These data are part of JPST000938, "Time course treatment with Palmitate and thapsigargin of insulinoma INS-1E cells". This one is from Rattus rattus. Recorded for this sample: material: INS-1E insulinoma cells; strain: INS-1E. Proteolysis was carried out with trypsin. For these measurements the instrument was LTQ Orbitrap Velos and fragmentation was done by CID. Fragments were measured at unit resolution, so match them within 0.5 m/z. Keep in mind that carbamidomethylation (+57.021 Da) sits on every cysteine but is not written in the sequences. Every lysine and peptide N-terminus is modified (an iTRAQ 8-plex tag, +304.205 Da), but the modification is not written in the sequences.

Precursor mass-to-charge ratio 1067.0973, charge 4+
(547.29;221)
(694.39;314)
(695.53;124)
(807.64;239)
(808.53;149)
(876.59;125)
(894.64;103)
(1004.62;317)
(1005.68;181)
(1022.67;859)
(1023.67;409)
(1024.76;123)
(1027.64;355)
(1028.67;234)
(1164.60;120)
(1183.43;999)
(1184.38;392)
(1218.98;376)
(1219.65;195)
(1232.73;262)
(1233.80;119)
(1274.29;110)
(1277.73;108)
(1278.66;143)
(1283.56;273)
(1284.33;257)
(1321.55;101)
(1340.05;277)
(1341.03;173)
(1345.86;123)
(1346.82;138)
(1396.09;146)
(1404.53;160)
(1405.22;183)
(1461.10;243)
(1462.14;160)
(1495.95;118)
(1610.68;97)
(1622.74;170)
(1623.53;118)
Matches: {"EIFLSQPILLELEAPLKICGDIHGQYYDLLR": "90%"}
Molecular formula: C183[13C]14H314N46[15N]2O54S | Calculated mass: 4264.3431 Da | Error: +4.0 ppm | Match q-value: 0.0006
Identified fragments:
- 547.29: b2
- 694.39: b3
- 695.53: b3 13C
- 807.64: b4
- 808.53: b4 13C
- 876.59: b5-H2O
- 894.64: b5
- 1004.62: b6-H2O
- 1005.68: b6-H2O 13C
- 1022.67: b6
- 1023.67: b6 13C
- 1027.64: y8
- 1028.67: y8 13C
- 1164.60: y9
- 1183.43: y17++
- 1218.98: y18++
- 1232.73: b8
- 1233.80: b8 13C
- 1274.29: y19-H2O++
- 1277.73: y10
- 1283.56: y19++
- 1340.05: y20++
- 1345.86: b9
- 1404.53: y21++
- 1461.10: y22++
- 1622.74: y25++